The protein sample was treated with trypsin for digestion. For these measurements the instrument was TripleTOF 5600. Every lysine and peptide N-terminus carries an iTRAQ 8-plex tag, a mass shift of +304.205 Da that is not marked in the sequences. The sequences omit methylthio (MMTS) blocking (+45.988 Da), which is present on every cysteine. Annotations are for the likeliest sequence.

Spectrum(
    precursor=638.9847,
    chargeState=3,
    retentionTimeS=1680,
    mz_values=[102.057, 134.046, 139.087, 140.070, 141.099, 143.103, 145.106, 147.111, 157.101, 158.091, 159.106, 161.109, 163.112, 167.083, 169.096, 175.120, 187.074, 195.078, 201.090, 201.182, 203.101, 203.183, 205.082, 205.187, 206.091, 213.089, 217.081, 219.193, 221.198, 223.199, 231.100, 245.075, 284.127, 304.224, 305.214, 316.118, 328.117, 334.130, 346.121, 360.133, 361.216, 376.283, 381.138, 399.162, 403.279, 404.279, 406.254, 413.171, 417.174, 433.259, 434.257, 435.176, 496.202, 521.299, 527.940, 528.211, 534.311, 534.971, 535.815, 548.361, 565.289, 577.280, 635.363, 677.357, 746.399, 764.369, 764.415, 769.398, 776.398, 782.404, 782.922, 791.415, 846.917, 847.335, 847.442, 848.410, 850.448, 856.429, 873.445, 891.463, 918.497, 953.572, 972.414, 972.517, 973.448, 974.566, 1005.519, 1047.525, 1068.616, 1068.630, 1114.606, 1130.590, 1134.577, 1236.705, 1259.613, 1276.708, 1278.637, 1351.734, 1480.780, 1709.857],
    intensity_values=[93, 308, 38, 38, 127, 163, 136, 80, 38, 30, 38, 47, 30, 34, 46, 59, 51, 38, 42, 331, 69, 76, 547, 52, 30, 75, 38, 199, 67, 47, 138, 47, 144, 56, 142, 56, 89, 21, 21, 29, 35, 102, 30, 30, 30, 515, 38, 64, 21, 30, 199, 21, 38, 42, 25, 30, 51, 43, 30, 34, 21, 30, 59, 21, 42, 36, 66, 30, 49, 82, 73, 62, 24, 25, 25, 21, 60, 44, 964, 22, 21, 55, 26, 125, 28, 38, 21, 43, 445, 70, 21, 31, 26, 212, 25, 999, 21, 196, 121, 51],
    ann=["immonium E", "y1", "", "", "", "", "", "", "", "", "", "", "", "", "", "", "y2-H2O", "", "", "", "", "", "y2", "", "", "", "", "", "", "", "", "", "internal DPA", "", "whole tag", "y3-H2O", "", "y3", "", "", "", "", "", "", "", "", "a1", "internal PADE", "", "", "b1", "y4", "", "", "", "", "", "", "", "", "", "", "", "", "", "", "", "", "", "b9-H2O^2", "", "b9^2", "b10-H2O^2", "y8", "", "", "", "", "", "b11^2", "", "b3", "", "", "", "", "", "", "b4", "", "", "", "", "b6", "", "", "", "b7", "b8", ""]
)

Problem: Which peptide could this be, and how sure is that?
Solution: ESKDPADETEAD
Chance of being right: 99%

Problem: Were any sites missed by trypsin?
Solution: Cleavage was missed after K3, for a total of 1.